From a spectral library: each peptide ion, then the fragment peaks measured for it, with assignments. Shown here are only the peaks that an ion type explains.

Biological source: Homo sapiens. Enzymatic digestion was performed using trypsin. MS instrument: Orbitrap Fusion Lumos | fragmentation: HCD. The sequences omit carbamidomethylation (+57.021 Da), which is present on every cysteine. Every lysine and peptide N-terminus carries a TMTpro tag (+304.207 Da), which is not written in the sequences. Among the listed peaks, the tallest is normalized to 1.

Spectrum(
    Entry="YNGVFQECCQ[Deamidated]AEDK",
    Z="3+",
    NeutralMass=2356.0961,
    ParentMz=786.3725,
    m_z=np.array([120.0809,258.1084,262.0857,272.0698,276.1342,290.0805,305.2144,321.0691,361.1168,405.1768,450.1111,451.3203,468.2781,521.1484,566.3475,582.3213,639.3428,677.3810,695.3904,710.4168,721.3822,738.4113,766.4273,857.4832,877.4584,885.4800,895.4709,985.5439,1013.5380,1055.4984,1125.5586,1142.5800,1215.5316,1302.6152,1344.5787]),
    abundance=np.array([0.27,0.08,0.05,0.06,0.19,0.14,0.08,0.05,0.08,0.11,0.09,0.38,0.11,0.05,0.46,0.08,0.34,0.06,0.34,0.21,0.06,1.00,0.40,0.05,0.05,0.46,0.11,0.06,0.21,0.08,0.03,0.19,0.09,0.08,0.04]),
    ann=["imm(F)","QE internal","EC-CO internal","EC-H2O internal","FQ internal","EC internal","whole tag","CC internal","CQ[Deamidated]A internal","FQE internal","ECC internal","y1","b1","CCQ[Deamidated]A internal","y2","b2","b3","y3-H2O","y3","a4","b4-NH3","b4","y4","a5","y5-H2O","b5","y5","a6","b6","y6","b7-NH3","b7","y7","b8","y8"]
)
How sure: 0.99